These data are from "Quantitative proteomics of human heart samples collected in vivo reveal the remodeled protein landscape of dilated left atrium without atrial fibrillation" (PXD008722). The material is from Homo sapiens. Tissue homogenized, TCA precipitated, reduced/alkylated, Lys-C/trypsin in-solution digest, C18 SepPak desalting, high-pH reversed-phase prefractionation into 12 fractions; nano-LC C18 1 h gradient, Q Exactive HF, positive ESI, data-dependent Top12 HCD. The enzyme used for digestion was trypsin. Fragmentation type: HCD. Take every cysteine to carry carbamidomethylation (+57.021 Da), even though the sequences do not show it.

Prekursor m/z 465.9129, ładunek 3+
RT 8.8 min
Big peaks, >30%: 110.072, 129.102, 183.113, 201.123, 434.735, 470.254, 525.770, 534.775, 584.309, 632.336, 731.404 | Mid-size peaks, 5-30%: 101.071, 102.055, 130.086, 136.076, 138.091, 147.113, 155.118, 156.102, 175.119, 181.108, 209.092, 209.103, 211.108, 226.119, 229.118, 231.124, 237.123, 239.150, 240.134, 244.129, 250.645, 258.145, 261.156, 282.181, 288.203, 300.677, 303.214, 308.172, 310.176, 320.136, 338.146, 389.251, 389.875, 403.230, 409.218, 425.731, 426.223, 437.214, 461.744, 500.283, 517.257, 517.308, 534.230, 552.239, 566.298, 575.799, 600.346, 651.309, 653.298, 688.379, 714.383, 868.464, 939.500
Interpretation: EVVEAHVDQKNK (99%)
Precursor error: +1.1 ppm; Bond coverage: 10 of 11; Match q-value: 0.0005; Source protein: Glutamine amidotransferase-like class 1 domain-containing protein 3, mitochondrial (GATD3, P0DPI2); Position in protein: 224-235; Taxon: Homo sapiens; Observed mass: 1394.717 Da; Order taken from the database: E1-V2
Explained peaks: 101.071 immonium Q, 102.055 a1, 110.072 immonium H, 129.102 y1-H2O, 130.086 y1-NH3, 147.113 y1, 181.108 internal-AH-CO, 201.123 a2, 209.103 internal-AH, 211.108 b2-H2O, 229.118 b2, 244.129 y2-NH3, 250.645 y4-NH3++, 261.156 y2, 308.172 internal-AHV, 310.176 b3-H2O, 320.136 internal-EAH-H2O, 338.146 internal-EAH, 389.251 y3, 389.875 y10+++, 425.731 y7-H2O++, 426.223 y7-NH3++, 434.735 y7++, 437.214 internal-VEAH, 461.744 y8-NH3++, 470.254 y8++, 500.283 y4-NH3, 517.308 y4, 525.770 y9-H2O++, 534.775 y9++, 575.799 y10-NH3++, 584.309 y10++, 632.336 y5, 714.383 y6-NH3, 731.404 y6, 868.464 y7, 939.500 y8